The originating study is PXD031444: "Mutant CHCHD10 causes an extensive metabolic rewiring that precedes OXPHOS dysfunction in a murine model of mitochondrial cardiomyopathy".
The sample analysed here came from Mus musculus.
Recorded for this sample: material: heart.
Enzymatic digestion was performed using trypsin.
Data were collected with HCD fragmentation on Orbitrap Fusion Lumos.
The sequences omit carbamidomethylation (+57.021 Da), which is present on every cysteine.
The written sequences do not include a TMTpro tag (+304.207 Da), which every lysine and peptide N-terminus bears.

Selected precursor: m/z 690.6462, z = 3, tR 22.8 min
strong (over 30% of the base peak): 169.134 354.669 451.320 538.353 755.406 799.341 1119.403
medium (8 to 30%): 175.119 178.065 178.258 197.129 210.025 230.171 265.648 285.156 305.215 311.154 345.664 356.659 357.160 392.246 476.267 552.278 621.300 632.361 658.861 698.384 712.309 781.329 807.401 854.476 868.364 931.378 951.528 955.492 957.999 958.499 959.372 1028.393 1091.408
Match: SCCSCCPVGCSK
Probability: 99%
PTMs: only the fixed ones; Chemical formula: C68[13C]14H138N20[15N]4O27S5; Calculated monoisotopic mass: 2068.9118 Da; Mass error: +2.4 ppm; Intensity explained: 64%; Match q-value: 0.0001; Taxon: Mus musculus
Annotation:
169.134 int(PV-CO)
197.129 int(PV)
305.215 tag ion
357.160 int(CPV)
392.246 b1+
451.320 y1+
476.267 y6++
538.353 y2+
552.278 b2+
698.384 y3+
712.309 b3+
755.406 y4+
781.329 b4-H2O+
799.341 b4+
854.476 y5+
931.378 a5+
951.528 y6+
959.372 b5+
1091.408 a6+
1119.403 b6+